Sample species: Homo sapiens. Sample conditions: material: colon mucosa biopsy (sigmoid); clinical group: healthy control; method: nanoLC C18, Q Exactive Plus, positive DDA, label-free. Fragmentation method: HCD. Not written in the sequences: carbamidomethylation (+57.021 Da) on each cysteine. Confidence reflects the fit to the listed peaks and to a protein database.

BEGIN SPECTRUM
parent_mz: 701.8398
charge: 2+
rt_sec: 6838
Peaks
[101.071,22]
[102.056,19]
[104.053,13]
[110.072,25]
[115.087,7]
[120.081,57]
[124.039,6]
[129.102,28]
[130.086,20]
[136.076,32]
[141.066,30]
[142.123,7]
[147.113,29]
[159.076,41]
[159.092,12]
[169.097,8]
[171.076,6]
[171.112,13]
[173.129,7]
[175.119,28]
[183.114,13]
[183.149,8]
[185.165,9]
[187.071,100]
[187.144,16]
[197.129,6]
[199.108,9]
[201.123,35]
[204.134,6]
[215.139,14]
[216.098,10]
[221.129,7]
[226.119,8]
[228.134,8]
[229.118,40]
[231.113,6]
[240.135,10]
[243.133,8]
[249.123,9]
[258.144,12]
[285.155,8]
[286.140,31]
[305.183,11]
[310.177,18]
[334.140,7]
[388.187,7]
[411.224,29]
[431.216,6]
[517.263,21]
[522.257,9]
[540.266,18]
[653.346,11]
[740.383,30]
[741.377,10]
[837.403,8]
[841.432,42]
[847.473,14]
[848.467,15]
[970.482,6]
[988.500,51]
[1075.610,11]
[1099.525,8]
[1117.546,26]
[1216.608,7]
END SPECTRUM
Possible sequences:
1) GEVEFTSLETYK: 0.99
Chemical formula: C63H95N13O23; Bonds covered: 10 of 11; Organism: Homo sapiens; Observed mass: 1401.665 Da; Order not fixed by the main ion series: G1-E2
Explained peaks: 147.113 (y1+) | 310.177 (y2+) | 411.224 (y3+) | 540.266 (y4+) | 653.346 (y5+) | 740.383 (y6+) | 841.432 (y7+) | 988.500 (y8+) | 1117.546 (y9+) | 1216.608 (y10+) | 187.071 (b2+) | 286.140 (b3+) | 129.102 (y1-H2O+) | 130.086 (y1-NH3+) | 522.257 (y4-H2O+) | 970.482 (y8-H2O+) | 1099.525 (y9-H2O+) | 159.076 (a2+) | 258.144 (a3+) | 173.129 (internal SL-CO) | 183.114 (internal SL-H2O) | 201.123 (internal SL) | 215.139 (internal LE-CO) | 221.129 (internal FT-CO) | 229.118 (internal EV) | 231.113 (internal FT-H2O) | 243.133 (internal LE) | 249.123 (internal FT) | 431.216 (internal TSLE) | 102.056 (imm E) | 120.081 (imm F) | 136.076 (imm Y)